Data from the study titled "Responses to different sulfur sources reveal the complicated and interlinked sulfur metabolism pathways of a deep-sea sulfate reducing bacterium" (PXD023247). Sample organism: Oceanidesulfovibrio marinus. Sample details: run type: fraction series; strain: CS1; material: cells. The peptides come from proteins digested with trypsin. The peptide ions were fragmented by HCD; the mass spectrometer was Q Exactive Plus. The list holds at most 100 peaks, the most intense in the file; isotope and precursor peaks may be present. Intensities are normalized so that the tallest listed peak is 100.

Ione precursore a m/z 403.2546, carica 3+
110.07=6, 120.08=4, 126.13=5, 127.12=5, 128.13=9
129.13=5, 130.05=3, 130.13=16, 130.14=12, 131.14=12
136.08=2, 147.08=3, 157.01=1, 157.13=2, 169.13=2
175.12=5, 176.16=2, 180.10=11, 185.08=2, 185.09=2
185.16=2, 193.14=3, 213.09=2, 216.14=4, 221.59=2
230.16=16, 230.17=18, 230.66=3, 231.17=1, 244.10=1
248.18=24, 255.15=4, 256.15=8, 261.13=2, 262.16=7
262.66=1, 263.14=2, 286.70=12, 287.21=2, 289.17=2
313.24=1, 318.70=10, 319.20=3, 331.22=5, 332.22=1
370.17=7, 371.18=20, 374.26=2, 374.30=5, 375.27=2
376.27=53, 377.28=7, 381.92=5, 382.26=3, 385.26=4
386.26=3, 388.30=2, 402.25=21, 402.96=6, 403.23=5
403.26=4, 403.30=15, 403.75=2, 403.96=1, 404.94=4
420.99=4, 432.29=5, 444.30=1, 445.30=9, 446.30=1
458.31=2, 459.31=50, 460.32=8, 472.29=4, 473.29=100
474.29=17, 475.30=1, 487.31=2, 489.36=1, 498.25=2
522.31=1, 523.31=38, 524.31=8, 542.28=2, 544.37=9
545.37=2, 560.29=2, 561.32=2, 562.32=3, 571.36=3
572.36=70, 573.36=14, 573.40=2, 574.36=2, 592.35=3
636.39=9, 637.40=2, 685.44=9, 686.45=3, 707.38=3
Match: [TMT6plex]-TAAVLM[Oxidation]K[TMT6plex]
Conf.: fairly confident, 95%
PTMs: a TMT 6/10/11-plex tag on the N-terminus, oxidation on M6 and a TMT 6/10/11-plex tag on K7
Elemental formula: C48[13C]8H100N10[15N]2O14S
Theoretical neutral mass: 1206.7412 Da
Matched intensity: 71%
Cleavages seen: 5 of 6
Protein's organism: Oceanidesulfovibrio marinus
Neutral mass: 1206.742 Da
Order not shown by the fragments: none
Fragment matches: b3 at 473.29, b4 at 572.36, y1 at 376.27, y2-CH4SO at 459.31, y2 at 523.31, whole tag at 230.17, b3 iso1 at 474.29, y2-CH4SO^2 at 230.16, reporter ion at 130.13, b4 iso1 at 573.36, y3-CH4SO^2 at 286.70, reporter ion at 131.14, reporter ion at 130.14, y3^2 at 318.70, b5 at 685.44, reporter ion at 128.13, a3 at 445.30, a4 at 544.37, y3 at 636.39, y2-CH4SO iso1 at 460.32, y2 iso1 at 524.31, y1 iso1 at 377.28, y2^2 at 262.16, b1 at 331.22, reporter ion at 126.13, parent-CH4SO^3 at 381.92, reporter ion at 129.13, reporter ion at 127.12, parent^3 at 403.26, y2-CH4SO^2 iso1 at 230.66, y3^2 iso1 at 319.20, parent-CH4SO^3 iso1 at 382.26, b5 iso1 at 686.45, int. LM[Oxidation] at 261.13, y3 iso1 at 637.40, y3-CH4SO^2 iso1 at 287.21, a4 iso1 at 545.37, b4 iso2 at 574.36, a2 at 374.26, b3 iso2 at 475.30, b1 iso1 at 332.22, a3 iso1 at 446.30, whole tag iso1 at 231.17, y2^2 iso1 at 262.66